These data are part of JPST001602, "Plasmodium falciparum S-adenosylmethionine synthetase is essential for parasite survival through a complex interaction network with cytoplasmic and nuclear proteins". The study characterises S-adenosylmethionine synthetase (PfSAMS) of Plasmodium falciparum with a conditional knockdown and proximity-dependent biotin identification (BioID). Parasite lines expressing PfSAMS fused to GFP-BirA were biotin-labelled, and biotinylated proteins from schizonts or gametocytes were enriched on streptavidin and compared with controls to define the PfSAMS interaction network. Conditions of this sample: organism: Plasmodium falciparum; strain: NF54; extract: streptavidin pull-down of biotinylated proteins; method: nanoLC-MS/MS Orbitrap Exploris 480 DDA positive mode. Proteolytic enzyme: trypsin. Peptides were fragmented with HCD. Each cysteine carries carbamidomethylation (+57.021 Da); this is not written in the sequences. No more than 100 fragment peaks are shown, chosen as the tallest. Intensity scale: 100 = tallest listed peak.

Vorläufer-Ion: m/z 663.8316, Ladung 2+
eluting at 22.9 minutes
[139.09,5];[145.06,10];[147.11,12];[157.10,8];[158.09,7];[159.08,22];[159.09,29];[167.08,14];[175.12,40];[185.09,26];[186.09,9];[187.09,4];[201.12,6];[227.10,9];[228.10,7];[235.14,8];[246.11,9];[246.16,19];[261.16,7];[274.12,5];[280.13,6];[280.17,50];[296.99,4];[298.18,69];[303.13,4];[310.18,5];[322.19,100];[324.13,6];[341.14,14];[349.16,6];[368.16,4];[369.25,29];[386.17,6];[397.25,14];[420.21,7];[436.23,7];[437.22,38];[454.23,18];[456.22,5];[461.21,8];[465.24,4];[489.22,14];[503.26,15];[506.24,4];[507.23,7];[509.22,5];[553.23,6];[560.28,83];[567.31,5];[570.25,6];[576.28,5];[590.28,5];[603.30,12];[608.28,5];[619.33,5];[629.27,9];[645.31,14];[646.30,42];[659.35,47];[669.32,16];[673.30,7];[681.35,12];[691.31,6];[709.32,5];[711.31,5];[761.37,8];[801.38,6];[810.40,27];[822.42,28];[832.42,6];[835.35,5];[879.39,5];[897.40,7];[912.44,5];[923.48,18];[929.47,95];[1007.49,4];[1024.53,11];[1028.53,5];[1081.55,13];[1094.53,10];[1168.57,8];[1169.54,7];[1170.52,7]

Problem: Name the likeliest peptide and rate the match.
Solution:
- TGSGTLENIGSYK - very high

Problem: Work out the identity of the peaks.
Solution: [(147.11, "y1"), (159.08, "b2"), (228.10, "b3-H2O"), (246.11, "b3"), (303.13, "b4"), (310.18, "y2"), (386.17, "b5-H2O"), (454.23, "y4"), (567.31, "y5"), (576.28, "y11-NH3++"), (646.30, "b7"), (681.35, "y6"), (810.40, "y7"), (912.44, "b10-H2O"), (923.48, "y8"), (1007.49, "y9-NH3"), (1024.53, "y9"), (1081.55, "y10"), (1168.57, "y11")]

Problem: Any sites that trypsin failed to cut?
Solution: The peptide contains none.

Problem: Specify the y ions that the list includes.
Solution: y1, y2, y4, y5, y6, y7, y8, y9, y10 and y11.

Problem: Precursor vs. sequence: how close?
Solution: Expected m/z 663.8304; deviation +1.8 ppm.

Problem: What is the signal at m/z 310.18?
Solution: m/z 310.18 is assigned as y2, that is, the last 2 residues (YK), charge 1+.